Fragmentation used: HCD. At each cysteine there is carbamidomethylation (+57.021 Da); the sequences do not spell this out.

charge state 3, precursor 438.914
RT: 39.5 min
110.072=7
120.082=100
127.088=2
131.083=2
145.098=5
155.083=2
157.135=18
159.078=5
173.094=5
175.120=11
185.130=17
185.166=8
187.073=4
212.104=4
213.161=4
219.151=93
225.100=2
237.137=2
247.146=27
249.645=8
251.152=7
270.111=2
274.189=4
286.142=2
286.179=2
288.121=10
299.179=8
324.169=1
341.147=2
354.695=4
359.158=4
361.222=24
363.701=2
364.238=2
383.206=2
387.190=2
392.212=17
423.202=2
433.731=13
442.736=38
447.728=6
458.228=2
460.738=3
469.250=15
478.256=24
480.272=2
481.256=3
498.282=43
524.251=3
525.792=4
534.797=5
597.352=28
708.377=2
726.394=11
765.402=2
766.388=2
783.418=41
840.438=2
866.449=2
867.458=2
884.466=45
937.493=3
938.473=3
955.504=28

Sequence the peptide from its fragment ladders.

The precursor sits at m/z 438.914 with charge 3+, so the neutral mass is 1313.720 Da.

y ladder, starting at 19.018 for water plus a proton, read from the C-terminus:
y1 175.120: +156.102 = R
y2 274.189: +99.069 = V
y3 361.222: +87.033 = S
y4 498.282: +137.060 = H
y5 597.352: +99.070 = V
y6 726.394: +129.042 = E
y7 783.418: +57.024 = G
y8 884.466: +101.048 = T
y9 955.504: +71.038 = A
From the last y ion to the whole peptide (MH+): 359.22 = an unresolved gap

What the steps support is (359.22 Da)ATGEVHSVR; they leave the rest open.

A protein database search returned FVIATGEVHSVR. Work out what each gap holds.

FVI weighs 359.221, for the gap of 359.22.
Total: 1313.709 Da calculated, 1313.720 Da from the precursor.

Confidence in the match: 99%
Ion assignments:
Imm-H	110.072
Imm-F	120.082
int(TG-CO)	131.083
int(AT-CO)	145.098
int(AT-H2O)	155.083
int(IA-CO)	157.135
int(TG)	159.078
int(AT)	173.094
y1	175.120
int(IA)	185.130
int(VI-CO)	185.166
int(GE)	187.073
int(VI)	213.161
a2	219.151
int(HS)	225.100
int(VH)	237.137
b2	247.146
y4²⁺	249.645
int(TGE-H2O)	270.111
y2	274.189
int(GEV)	286.142
int(IAT)	286.179
int(TGE)	288.121
y5²⁺	299.179
int(VHS)	324.169
y6-H2O²⁺	354.695
int(ATGE)	359.158
y3	361.222
y6²⁺	363.701
y7-H2O²⁺	383.206
int(TGEV)	387.190
y7²⁺	392.212
int(GEVH)	423.202
y8-H2O²⁺	433.731
y8²⁺	442.736
y9-H2O²⁺	469.250
y9²⁺	478.256
y4-H2O	480.272
y4-NH3	481.256
y4	498.282
y10-H2O²⁺	525.792
y10²⁺	534.797
y5	597.352
y6	726.394
y7-H2O	765.402
y7-NH3	766.388
y7	783.418
y8-H2O	866.449
y8-H2O isotope	867.458
y8	884.466
y9-H2O	937.493
y9-NH3	938.473
y9	955.504